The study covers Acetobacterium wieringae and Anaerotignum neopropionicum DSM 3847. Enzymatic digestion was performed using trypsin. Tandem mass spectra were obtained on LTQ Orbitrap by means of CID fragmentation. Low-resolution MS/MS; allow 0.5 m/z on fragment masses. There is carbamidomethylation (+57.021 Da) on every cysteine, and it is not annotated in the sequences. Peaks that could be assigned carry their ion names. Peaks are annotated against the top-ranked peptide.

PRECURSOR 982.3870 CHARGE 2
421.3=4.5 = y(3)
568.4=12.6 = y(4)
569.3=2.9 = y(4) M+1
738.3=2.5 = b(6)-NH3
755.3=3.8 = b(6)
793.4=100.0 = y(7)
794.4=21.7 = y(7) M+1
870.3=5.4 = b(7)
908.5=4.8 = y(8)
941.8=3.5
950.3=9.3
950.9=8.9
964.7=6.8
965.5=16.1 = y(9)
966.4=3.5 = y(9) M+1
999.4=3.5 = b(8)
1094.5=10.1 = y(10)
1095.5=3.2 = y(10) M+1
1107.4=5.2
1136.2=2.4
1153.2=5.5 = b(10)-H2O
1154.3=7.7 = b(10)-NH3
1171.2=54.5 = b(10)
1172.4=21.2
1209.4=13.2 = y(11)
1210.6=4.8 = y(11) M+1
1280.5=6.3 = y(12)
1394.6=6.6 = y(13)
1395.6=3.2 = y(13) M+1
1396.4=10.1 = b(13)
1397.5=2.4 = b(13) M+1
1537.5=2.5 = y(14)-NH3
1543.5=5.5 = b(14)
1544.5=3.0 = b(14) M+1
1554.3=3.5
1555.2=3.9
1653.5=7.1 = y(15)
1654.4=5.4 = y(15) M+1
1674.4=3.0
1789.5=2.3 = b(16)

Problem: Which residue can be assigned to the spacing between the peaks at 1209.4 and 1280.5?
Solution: The gap comes to 71.1. The residue that fits is alanine (A), residue mass 71.0.

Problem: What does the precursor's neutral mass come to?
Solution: 1962.759 Da, calculated as (m/z − 1.00728) × 2.

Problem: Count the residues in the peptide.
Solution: Number of residues: 17.

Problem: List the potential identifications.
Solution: YM(ox)VCNADEGDPGAFMDR
ID confidence: 99%
Not ruled out: nothing close

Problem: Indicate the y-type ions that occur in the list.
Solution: y3, y4, y7, y8, y9, y10, y11, y12, y13 and y15.

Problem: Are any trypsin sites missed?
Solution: The peptide contains none.

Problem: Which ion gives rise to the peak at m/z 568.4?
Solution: You are looking at y(4) at m/z 568.4, which corresponds to the last 4 residues (FMDR), charge 1+.

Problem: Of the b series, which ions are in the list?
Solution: b6, b7, b8, b10, b13, b14 and b16.